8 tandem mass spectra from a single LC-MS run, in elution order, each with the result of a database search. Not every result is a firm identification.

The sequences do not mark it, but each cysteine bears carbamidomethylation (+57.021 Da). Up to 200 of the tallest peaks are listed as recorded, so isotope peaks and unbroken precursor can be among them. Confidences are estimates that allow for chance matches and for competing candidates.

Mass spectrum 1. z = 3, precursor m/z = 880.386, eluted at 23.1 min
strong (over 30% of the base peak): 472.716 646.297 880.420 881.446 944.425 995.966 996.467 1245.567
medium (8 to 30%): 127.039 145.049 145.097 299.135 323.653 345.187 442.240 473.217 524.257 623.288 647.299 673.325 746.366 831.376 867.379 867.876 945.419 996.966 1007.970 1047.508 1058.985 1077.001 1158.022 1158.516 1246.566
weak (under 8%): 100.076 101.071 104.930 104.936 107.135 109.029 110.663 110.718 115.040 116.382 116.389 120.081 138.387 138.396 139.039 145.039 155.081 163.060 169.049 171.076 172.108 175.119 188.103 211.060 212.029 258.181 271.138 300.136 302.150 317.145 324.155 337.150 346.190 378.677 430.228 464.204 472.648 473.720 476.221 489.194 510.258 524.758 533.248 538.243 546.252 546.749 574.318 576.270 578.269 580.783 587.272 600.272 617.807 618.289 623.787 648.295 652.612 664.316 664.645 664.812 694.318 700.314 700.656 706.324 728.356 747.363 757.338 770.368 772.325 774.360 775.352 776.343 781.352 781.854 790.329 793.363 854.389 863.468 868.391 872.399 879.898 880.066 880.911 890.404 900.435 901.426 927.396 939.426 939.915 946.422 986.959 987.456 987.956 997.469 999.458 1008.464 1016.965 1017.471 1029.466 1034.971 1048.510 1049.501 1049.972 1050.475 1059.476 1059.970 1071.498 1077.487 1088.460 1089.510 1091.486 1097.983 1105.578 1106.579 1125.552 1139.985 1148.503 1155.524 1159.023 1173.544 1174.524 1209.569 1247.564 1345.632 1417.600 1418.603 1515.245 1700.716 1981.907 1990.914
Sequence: unidentified

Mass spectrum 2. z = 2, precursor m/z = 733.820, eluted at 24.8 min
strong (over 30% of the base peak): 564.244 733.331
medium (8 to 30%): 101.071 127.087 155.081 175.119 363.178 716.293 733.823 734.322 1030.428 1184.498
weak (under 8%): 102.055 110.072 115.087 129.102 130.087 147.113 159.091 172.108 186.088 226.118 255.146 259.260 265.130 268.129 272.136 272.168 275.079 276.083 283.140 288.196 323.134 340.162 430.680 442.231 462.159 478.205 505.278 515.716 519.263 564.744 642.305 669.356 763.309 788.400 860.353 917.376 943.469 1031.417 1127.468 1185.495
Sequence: GPQGPP(+15.99)GPP(+15.99)GDDGMR
Probability: 0.75
Lower-ranked matches: anything else 0.25
Fragment assignments: imm. Q 101.071; a(2) 127.087; b(2) 155.081; y(1) 175.119; internal QG 186.088; internal PQ 226.118; a(3) 255.146; b(3)-H2O 265.130; internal GPP(+15.99) 268.129; b(3) 283.140; b(4)-NH3 323.134; b(4) 340.162; y(3) 363.178; y(8)^2 430.680; y(4) 478.205; y(10)^2 515.716; y(11)^2 564.244; y(11)^2 iso1 564.744; prec^2 733.823; prec^2 iso1 734.322; y(7) 763.309; y(8) 860.353; y(9) 917.376; y(10) 1030.428; y(11) 1127.468; y(12) 1184.498; y(12) iso1 1185.495

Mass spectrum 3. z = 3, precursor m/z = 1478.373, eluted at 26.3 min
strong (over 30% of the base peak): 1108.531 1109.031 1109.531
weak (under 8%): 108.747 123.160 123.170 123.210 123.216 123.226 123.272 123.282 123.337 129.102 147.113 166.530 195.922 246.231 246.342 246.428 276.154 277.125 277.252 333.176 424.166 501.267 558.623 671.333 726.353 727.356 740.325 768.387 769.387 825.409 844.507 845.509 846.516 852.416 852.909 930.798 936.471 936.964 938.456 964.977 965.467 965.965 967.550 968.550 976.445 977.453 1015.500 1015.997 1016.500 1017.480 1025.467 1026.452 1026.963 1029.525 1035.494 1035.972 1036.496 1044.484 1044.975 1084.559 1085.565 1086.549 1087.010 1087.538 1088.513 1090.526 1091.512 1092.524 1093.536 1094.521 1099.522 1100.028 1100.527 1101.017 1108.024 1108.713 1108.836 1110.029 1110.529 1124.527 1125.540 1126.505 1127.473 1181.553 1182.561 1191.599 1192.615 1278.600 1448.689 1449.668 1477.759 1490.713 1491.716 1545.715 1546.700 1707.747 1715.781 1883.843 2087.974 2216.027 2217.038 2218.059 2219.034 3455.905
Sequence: VPEGAYLEFFIDN(+0.98)IPYSMEYDILIRYEPQLPDHWEK at M+2
Probability: 0.10
Lower-ranked matches: CLYRDVTLENLALMSSLGCWCGVEDEAAPSKQSIYIQR 0.05; VPEGAYLEFFIDNIPYSMEYDILIRYEPQLPDHWEK at M+3 0.05; anything else 0.80
Fragment assignments, taking the likeliest candidate: y(1)-H2O 129.102; y(1) 147.113; y(2) 276.154; y(8)-NH3 1035.494; y(8)-NH3 iso1 1036.496; y(10) 1278.600; b(18) 2087.974

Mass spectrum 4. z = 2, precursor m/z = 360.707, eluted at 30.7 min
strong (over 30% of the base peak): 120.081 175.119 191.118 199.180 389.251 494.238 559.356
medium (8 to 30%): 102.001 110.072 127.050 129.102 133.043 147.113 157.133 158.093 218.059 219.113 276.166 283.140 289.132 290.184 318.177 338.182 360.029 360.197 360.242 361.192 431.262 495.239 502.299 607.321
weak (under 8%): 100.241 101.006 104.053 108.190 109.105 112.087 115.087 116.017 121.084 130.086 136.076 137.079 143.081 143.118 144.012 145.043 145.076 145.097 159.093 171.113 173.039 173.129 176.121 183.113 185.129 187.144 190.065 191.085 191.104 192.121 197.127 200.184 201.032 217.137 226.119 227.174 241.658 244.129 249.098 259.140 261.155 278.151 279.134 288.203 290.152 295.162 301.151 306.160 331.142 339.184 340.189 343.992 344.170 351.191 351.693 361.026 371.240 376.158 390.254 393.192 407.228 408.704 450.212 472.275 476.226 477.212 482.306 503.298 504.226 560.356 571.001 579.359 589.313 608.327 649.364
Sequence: AFAIGNK
Probability: 0.99
Lower-ranked matches: nothing close
Fragment assignments: imm. F 120.081; imm. F iso1 121.084; y(1)-H2O 129.102; y(1)-NH3 130.086; y(1) 147.113; a(2) 191.118; a(2) iso1 192.121; b(2) 219.113; y(2)-NH3 244.129; y(2) 261.155; b(3) 290.152; y(3)-NH3 301.151; y(3) 318.177; y(4) 431.262; y(5) 502.299; y(5) iso1 503.298; y(6) 649.364

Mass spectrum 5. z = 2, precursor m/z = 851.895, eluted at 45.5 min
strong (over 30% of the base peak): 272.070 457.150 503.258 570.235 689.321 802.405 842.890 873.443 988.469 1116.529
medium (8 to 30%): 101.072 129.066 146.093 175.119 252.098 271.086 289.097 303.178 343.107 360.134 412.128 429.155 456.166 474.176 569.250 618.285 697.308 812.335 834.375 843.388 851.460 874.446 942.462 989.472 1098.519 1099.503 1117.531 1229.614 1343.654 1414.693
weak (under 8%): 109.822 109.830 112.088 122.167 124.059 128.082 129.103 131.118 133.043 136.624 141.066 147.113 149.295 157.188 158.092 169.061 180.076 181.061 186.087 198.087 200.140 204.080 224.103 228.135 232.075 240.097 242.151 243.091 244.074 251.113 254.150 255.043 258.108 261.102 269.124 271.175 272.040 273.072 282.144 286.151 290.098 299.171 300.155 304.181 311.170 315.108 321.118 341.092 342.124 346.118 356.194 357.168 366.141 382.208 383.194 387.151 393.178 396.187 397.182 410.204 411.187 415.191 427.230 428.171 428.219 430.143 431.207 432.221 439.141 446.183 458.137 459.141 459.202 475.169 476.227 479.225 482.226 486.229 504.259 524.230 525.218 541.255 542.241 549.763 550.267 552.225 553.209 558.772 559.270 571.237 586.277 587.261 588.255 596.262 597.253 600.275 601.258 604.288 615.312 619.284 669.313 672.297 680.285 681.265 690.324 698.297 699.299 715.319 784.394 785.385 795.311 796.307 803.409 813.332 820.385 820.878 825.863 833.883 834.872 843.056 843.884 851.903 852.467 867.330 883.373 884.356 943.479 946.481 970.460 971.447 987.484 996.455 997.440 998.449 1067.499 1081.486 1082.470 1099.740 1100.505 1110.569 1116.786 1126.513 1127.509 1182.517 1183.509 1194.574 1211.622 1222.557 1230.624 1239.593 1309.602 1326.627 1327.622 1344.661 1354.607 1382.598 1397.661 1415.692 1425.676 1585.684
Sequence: QCANLQN(+0.98)AIADAEQR
Probability: 0.99
Lower-ranked matches: nothing close
Fragment assignments: a(1) 101.072; imm. R-NH3 112.088; imm. C(cam) 133.043; y(1)-NH3 158.092; y(1) 175.119; internal AN 186.087; internal NL-CO 200.140; internal CA-CO 204.080; internal NL 228.135; internal CA 232.075; internal EQ-H2O 240.097; internal LQ 242.151; internal EQ 258.108; a(2) 261.102; b(2)-H2O 271.086; b(2)-NH3 272.070; b(2)-NH3 iso1 273.072; y(2)-NH3 286.151; b(2) 289.097; b(2) iso1 290.098; internal ANL 299.171; internal N(+0.98)AI 300.155; y(2) 303.178; y(2) iso1 304.181; b(3)-H2O 342.124; b(3)-NH3 343.107; internal CAN 346.118; internal NLQ 356.194; b(3) 360.134; internal ADAE 387.151; y(3)-NH3 415.191; internal ANLQ 427.230; y(8)-H2O^2 428.219; y(3) 432.221; a(4) 446.183; b(4)-H2O 456.166; b(4)-NH3 457.150; internal CANL 459.202; b(4) 474.176; y(4)-NH3 486.229; y(4) 503.258; y(4) iso1 504.259; y(10)-H2O^2 549.763; y(10)-H2O^2 iso1 550.267; y(10)^2 558.772; a(5) 559.270; b(5)-H2O 569.250; b(5)-NH3 570.235; b(5)-NH3 iso1 571.237; b(5) 587.261; y(5)-H2O 600.275; y(5)-NH3 601.258; y(11)^2 615.312; y(5) 618.285; y(5) iso1 619.284; y(6)-NH3 672.297; y(6) 689.321; y(6) iso1 690.324; b(6)-H2O 697.308; b(6)-NH3 698.297; b(6)-NH3 iso1 699.299; b(6) 715.319; y(7)-H2O 784.394; y(7)-NH3 785.385; y(7) 802.405; y(7) iso1 803.409; b(7)-H2O 812.335; b(7)-H2O iso1 813.332; prec-H2O^2 842.890; prec-H2O^2 iso1 843.388; prec-H2O^2 iso2 843.884; y(8) 873.443; y(8) iso1 874.446; b(8)-H2O 883.373; b(8)-NH3 884.356; y(9)-H2O 970.460; y(9)-NH3 971.447; y(9) 988.469; y(9) iso1 989.472; b(9)-H2O 996.455; b(9)-NH3 997.440; b(9)-NH3 iso1 998.449; b(10)-H2O 1067.499; y(10)-H2O 1098.519; y(10)-NH3 1099.503; y(10)-NH3 iso1 1100.505; y(10) 1116.529; y(10) iso1 1117.531; b(11)-H2O 1182.517; y(11) 1229.614; y(11) iso1 1230.624; y(12)-NH3 1326.627; y(12)-NH3 iso1 1327.622; y(12) 1343.654; y(12) iso1 1344.661; b(13)-H2O 1382.598; y(13)-NH3 1397.661; y(13) 1414.693; y(13) iso1 1415.692

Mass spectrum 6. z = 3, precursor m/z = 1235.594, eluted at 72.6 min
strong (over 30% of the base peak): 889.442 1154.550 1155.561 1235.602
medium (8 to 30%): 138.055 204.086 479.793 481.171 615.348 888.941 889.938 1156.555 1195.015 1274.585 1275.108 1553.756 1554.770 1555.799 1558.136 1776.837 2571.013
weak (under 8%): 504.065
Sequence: DAWAVRHFIEQGINVCLCQSYAKNM(+15.99)GLYGER at M+3
Probability: 0.45
Lower-ranked matches: anything else 0.55
Fragment assignments: y(10) 1154.550; y(10) iso1 1155.561; y(10) iso2 1156.555; b(21)^2 1274.585

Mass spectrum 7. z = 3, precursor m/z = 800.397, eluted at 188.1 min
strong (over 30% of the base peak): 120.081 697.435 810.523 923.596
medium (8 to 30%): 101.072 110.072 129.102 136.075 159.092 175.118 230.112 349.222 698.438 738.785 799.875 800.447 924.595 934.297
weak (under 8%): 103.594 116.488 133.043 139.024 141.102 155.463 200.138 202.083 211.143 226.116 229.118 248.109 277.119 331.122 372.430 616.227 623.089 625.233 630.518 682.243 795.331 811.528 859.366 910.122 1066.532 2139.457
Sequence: DRDN(+0.98)DSDDVESNLLLPAGIALR
Probability: 0.55
Lower-ranked matches: anything else 0.45
Fragment assignments: y(1) 175.118; internal SN 202.083; internal LP 211.143; internal PAG 226.116; internal VE 229.118; internal ESN 331.122; y(7)^2 349.222; b(11)-H2O^2 616.227; b(11)^2 625.233; b(12)^2 682.243; y(7) 697.435; y(7) iso1 698.438; b(13)^2 738.785; b(14)^2 795.331; y(8) 810.523; y(8) iso1 811.528; y(9) 923.596; y(9) iso1 924.595; b(8) 934.297

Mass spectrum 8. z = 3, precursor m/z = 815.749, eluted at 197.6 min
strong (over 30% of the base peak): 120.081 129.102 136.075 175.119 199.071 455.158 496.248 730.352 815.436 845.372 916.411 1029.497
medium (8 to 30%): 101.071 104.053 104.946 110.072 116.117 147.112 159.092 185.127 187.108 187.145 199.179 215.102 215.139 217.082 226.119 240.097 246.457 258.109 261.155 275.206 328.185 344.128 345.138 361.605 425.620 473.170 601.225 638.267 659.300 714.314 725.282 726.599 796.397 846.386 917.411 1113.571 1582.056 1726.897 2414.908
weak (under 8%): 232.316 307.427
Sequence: QESRTQDASGPELILPASIEFR at M+1
Probability: 0.40
Lower-ranked matches: anything else 0.60
Fragment assignments: a(1) 101.071; imm. F 120.081; y(1) 175.119; y(3)^2 226.119; b(2)-H2O 240.097; b(2) 258.109; b(3) 345.138; b(6) 730.352; b(7) 845.372; b(8) 916.411; b(8) iso1 917.411

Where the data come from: The material is from Homo sapiens. Experimental condition: material: tumor tissue; clinical group: papillary craniopharyngioma. Digestion: trypsin. Fragmentation was carried out by HCD, with Q Exactive Plus as the instrument.